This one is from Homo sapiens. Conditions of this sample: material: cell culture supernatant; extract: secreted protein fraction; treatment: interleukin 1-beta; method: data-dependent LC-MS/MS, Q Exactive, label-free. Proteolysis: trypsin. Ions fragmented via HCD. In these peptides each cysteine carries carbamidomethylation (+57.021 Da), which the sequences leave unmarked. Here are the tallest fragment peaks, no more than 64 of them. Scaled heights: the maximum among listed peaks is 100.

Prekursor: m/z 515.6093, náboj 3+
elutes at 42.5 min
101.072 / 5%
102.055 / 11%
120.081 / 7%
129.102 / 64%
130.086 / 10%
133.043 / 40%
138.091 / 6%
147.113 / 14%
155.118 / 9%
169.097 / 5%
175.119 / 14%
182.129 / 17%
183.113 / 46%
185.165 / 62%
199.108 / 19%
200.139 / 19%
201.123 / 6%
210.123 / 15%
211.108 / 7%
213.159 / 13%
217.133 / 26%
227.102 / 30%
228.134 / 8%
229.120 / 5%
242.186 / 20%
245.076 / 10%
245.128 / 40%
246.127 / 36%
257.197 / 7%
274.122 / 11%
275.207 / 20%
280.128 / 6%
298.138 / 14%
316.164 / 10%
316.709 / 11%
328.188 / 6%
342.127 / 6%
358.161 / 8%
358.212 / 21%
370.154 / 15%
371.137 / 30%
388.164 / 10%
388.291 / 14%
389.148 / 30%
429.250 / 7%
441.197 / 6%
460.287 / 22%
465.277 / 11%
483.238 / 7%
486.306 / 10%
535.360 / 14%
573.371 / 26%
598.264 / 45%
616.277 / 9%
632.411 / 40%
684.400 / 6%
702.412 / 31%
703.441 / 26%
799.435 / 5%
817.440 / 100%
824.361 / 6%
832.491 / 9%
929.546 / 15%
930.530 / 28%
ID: QVCLDPEAPFLKK, confident
PTMs: only the fixed ones
Intensity explained: 47%
Source protein: C-X-C motif chemokine 6 (CXCL6, P80162)
Position in protein: 89-101
Species: Homo sapiens
Ions assigned: 129.102 [y1-H2O] | 598.264 [b5-H2O] | 632.411 [y5] | 133.043 [Imm-C(cam)] | 371.137 [b3-NH3] | 389.148 [CLD internal] | 358.212 [PFL internal] | 275.207 [y2] | 200.139 [a2] | 210.123 [b2-H2O] | 370.154 [b3-H2O] | 929.546 [y8] | 147.113 [y1] | 298.138 [PEA internal] | 535.360 [y4] | 388.291 [y3] | 316.709 [y5 2+] | 465.277 [y8 2+] | 102.055 [Imm-E] | 130.086 [y1-NH3] | 316.164 [APF internal] | 388.164 [b3] | 486.306 [PFLK internal] | 616.277 [b5] | 832.491 [y7] | 228.134 [b2] | 483.238 [b4-H2O] | 120.081 [Imm-F] | 257.197 [y2-H2O] | 429.250 [APFL internal] | 211.108 [b2-NH3] | 824.361 [b7-H2O] | 280.128 [PEA-H2O internal] | 342.127 [DPE internal] | 101.072 [a1]